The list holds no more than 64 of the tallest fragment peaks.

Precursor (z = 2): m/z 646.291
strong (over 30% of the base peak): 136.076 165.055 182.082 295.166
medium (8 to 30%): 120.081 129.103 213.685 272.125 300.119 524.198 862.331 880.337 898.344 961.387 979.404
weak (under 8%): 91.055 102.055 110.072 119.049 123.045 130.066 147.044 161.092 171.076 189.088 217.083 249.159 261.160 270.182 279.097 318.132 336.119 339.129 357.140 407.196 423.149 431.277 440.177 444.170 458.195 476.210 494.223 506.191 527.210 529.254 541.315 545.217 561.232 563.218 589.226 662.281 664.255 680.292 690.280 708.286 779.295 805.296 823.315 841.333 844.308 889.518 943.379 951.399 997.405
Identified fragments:
y1	182.082
y2	295.166
b2	189.088
b3	318.132
b9	898.344
b10	997.405
b2-18	171.076
b3-18	300.119
b6-18	545.217
b7-18	708.286
b8-18	823.315
b9-18	880.337
b10-18	979.404
a2	161.092
int. SE	217.083
int. GVL	270.182
int. DGV	272.125
int. YD	279.097
int. YDG	336.119
int. GSYD	423.149
E immonium	102.055
Y immonium	136.076
Proposed peptide: TSETGSYDGVLY
ID confidence: 99%
Chemical formula: C56H82N12O23; Cleavages seen: 5 of 11; Neutral mass: 1290.567 Da

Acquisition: Sample: Homo sapiens. Experimental condition: extract: MHC class I immunoprecipitated peptides. Take into account that no protease digestion was applied to these peptides. Acquired on orbitrap.